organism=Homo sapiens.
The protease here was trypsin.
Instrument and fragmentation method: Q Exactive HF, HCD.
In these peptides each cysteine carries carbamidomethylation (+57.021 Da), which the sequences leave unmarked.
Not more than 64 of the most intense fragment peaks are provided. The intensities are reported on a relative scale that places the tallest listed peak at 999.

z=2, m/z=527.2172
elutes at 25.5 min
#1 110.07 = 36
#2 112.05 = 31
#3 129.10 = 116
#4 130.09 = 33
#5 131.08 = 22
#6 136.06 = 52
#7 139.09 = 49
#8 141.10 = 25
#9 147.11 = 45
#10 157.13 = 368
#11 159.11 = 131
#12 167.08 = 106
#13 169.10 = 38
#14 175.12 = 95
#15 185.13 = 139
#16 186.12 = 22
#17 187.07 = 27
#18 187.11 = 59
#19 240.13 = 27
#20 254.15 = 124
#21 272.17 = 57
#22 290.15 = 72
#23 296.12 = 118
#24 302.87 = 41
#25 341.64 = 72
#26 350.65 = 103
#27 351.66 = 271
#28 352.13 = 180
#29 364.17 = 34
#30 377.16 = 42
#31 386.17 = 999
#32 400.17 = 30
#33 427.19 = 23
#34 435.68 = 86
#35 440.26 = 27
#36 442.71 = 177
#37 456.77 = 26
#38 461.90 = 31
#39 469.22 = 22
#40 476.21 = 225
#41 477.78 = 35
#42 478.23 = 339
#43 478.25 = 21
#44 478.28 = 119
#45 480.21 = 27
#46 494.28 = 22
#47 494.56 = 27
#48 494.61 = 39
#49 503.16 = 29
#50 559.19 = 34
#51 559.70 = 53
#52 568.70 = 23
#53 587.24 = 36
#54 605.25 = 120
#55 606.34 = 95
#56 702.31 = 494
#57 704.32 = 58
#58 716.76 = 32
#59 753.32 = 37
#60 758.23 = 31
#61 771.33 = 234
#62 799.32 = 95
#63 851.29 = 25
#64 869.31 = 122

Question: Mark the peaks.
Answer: 157.13 (a2) | 175.12 (y1) | 185.13 (b2) | 187.07 (int EG) | 254.15 (b3-H3PO4) | 290.15 (y2) | 351.66 (y6++) | 352.13 (b3) | 386.17 (y7-H3PO4++) | 442.71 (y8-H3PO4++) | 476.21 (y4) | 478.23 (p-H3PO4++) | 587.24 (y5-H2O) | 605.25 (y5) | 702.31 (y6) | 771.33 (y7-H3PO4) | 851.29 (y7-H2O) | 869.31 (y7)

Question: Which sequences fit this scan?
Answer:
1. AIS[Phospho]PEGEDR, very strong